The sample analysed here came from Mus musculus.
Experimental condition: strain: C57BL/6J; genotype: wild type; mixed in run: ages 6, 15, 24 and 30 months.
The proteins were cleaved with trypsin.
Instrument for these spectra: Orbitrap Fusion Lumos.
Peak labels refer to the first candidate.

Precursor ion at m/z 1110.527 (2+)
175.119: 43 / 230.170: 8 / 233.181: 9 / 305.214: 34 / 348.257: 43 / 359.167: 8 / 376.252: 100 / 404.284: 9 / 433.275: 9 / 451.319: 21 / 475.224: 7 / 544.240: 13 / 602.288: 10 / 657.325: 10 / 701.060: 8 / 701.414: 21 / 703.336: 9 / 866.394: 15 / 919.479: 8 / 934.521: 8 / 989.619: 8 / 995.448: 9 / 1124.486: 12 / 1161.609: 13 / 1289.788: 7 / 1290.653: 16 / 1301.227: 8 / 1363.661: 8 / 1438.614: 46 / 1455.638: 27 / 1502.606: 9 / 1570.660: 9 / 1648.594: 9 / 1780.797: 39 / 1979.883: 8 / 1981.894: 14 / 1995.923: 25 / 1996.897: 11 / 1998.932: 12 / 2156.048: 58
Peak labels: 175.119 y_1 | 376.252 b_1 | 701.414 b_4 | 919.479 b_5 | 1161.609 b_7 | 1290.653 b_8 | 602.288 y_6-CH4SO | 703.336 y_7-CH4SO | 866.394 y_8-CH4SO | 995.448 y_9-CH4SO | 1124.486 y_10-CH4SO | 1455.638 y_12-CH4SO | 1502.606 y_12-NH3 | 1570.660 y_13-CH4SO | 1780.797 y_15-CH4SO | 348.257 a_1 | 544.240 internal-PIDW[Dioxidation] | 657.325 internal-PIDW[Dioxidation]I | 305.214 intact tag
Best hit: [TMTpro]-APIDW[Dioxidation]IEEYTTGM[Oxidation]ADR
Confidence: 0.40
Other contenders: something unlisted [0.60]
Precursor neutral mass: 2219.039 Da